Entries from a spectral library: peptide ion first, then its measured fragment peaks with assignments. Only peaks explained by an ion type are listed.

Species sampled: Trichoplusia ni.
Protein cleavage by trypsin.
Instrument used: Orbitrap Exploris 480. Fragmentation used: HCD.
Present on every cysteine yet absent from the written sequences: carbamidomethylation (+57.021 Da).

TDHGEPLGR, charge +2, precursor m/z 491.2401
158.094: 52 "y1-17"
175.120: 137 "y1"
189.089: 45 "a2"
195.089: 103 "int(HG)"
199.073: 17 "b2-18"
215.115: 18 "y2-17"
217.084: 45 "b2"
225.100: 25 "int(DH-28)"
232.142: 56 "y2"
253.094: 81 "int(DH)"
306.122: 57 "int(HGE-18)"
310.118: 27 "int(DHG)"
324.132: 93 "int(HGE)"
336.132: 103 "b3-18"
354.143: 173 "b3"
374.200: 33 "y7-18^2"
383.206: 914 "y7^2"
393.155: 21 "b4-18"
411.165: 73 "b4"
425.254: 65 "y4-17"
431.712: 50 "y8-18^2"
439.163: 24 "int(DHGE)"
440.719: 86 "y8^2"
442.280: 499 "y4"
482.238: 164 "p-18^2"
512.213: 39 "a5"
522.201: 38 "b5-18"
540.208: 105 "b5"
553.316: 19 "y5-18"
571.323: 169 "y5"
628.345: 999 "y6"
637.267: 20 "b6"
765.406: 153 "y7"
880.433: 21 "y8"
Probability correct: 99%

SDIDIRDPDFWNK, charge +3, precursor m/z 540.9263
120.082: 342 "immonium F"
129.103: 999 "y1-18"
130.087: 285 "y1-17"
131.083: 281 "y2^2"
147.114: 523 "y1"
159.093: 924 "immonium W"
175.072: 990 "a2"
201.125: 396 "int(DI-28)"
203.067: 938 "b2"
229.120: 203 "int(DI)"
244.130: 386 "y2-17"
261.157: 819 "y2"
334.157: 84 "int(FW)"
385.222: 258 "int(DIR)"
430.210: 99 "y3-17"
447.238: 212 "y3"
500.250: 218 "int(DIRD)"
539.259: 106 "y8^2"
587.296: 172 "y9-17^2"
594.307: 378 "y4"
595.805: 899 "y9^2"
653.320: 707 "y10^2"
701.353: 101 "y11-17^2"
709.861: 393 "y11^2"
767.375: 189 "y12^2"
806.389: 299 "y6"
Probability correct: 99%